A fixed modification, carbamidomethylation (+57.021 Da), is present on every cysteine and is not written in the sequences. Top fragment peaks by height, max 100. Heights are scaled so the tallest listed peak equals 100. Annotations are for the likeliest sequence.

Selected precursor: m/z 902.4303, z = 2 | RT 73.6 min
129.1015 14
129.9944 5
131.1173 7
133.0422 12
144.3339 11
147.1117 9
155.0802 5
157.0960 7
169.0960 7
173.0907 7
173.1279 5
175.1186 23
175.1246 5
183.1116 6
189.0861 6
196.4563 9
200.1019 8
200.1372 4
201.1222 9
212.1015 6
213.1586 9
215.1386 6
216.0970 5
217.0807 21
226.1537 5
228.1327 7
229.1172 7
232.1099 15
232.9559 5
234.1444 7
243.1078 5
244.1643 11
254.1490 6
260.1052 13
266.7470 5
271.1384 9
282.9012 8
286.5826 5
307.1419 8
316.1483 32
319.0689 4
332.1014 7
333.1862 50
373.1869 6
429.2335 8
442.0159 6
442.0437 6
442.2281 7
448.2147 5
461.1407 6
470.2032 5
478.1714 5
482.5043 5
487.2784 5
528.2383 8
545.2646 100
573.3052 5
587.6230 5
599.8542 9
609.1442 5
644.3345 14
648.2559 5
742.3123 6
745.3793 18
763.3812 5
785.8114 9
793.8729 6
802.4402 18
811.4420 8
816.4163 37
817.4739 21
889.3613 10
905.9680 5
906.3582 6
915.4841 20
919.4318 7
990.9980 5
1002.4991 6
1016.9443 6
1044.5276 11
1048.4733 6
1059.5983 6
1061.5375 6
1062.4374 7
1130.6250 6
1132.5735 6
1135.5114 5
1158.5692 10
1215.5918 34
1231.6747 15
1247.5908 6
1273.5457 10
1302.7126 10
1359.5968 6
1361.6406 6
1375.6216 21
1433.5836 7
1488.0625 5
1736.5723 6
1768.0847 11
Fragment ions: y1 +R at 175.1186, y3 +TG at 333.1862, y4 +D at 448.2147, y5 +P at 545.2646, y6 +V at 644.3345, y7 +T at 745.3793, y8 +A at 816.4163, y9 +V at 915.4841, y10 +E at 1044.5276, y11 +N at 1158.5692, y12 +G at 1215.5918, y13 +C at 1375.6216, b2 +TD at 217.0807, b3 +V at 316.1483, b4 +L at 429.2335, b8 at 889.3613, y5-17 at 528.2383, b7-18 at 742.3123, a2 at 189.0861, int(AT-18) at 155.0802, int(AT) at 173.0907, int(TV-28) at 173.1279, int(TV-18) at 183.1116, int(TV) at 201.1222, int(VL) at 213.1586, int(EV) at 229.1172, int(CGN) at 332.1014, int(VLC) at 373.1869, int(CGNE) at 461.1407, immonium C(cam) at 133.0422
What it could be:
#1 TDVLCGNEVATVPDTGR (99%)
PTMs: only the fixed ones; Calculated monoisotopic mass: 1802.8469 Da; Error: -0.5 ppm; Bonds covered: 14 of 16; Protein match: Alpha-2-macroglobulin-like (LOC115569121, A0A671ULM8); Location: 903-919; Order not shown by the fragments: T1-D2, T15-G16

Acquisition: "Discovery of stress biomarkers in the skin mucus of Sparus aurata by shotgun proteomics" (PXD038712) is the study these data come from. The sample was taken from Sparus aurata. The digest was prepared with trypsin. The data come from Q Exactive.